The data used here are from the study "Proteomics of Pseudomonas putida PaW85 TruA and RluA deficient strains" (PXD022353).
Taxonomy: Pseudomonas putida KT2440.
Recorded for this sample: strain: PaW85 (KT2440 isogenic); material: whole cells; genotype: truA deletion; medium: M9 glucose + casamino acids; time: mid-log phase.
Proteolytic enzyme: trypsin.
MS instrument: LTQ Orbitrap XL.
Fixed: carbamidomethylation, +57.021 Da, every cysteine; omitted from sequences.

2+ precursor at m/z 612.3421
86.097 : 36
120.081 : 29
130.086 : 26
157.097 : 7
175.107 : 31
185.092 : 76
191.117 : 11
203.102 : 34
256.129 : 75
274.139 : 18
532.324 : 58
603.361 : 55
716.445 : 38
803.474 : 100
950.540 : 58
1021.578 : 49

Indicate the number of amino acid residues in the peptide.
Residue count: 11.

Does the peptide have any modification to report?
No, nothing to report.

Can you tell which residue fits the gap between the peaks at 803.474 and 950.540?
The observed gap, 147.066, agrees with the residue mass of phenylalanine (F), 147.068.

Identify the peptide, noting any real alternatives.
TTAFSLAPLFR
Reliability: firm
Alternatives: none close

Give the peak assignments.
imm. L/I at 86.097 | imm. F at 120.081 | a2 at 175.107 | b2-H2O at 185.092 | b2 at 203.102 | b3-H2O at 256.129 | b3 at 274.139 | y4 at 532.324 | y5 at 603.361 | y6 at 716.445 | y7 at 803.474 | y8 at 950.540 | y9 at 1021.578

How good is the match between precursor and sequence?
The theoretical value, m/z 612.3428, yields a relative error of -1.1 ppm.